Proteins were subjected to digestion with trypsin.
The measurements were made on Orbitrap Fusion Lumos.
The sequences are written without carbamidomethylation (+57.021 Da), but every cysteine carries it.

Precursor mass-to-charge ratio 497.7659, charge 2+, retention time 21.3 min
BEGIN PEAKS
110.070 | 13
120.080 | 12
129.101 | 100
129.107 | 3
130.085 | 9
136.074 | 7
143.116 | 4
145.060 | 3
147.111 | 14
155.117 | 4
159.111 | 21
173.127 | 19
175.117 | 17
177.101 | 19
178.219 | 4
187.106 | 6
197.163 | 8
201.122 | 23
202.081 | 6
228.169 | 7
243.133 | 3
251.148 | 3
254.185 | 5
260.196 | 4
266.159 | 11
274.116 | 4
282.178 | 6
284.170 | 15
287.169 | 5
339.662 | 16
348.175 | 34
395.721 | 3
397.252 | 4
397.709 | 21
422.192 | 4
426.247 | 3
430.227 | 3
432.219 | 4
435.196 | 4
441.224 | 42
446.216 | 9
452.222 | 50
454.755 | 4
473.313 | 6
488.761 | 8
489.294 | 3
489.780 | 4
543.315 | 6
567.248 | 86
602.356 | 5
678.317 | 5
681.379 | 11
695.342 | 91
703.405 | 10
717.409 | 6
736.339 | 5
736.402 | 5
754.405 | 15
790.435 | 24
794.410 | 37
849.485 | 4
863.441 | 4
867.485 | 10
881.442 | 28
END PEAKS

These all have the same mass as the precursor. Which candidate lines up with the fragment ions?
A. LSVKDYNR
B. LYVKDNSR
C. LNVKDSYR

Candidate A.

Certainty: high, 99%
Fragment assignments:
* 136.074 = Y immonium
* 159.111 = internal SV-CO
* 173.127 = a2
* 175.117 = y1
* 187.106 = internal SV
* 201.122 = b2
* 228.169 = internal VK
* 282.178 = b3-H2O
* 339.662 = y5-NH3++
* 348.175 = y5++
* 397.709 = y6++
* 430.227 = internal SVKD
* 432.219 = y7-H2O++
* 435.196 = y3-NH3
* 441.224 = y7++
* 452.222 = y3
* 488.761 = precursor-H2O++
* 543.315 = b5
* 567.248 = y4
* 678.317 = y5-NH3
* 695.342 = y5
* 794.410 = y6
* 881.442 = y7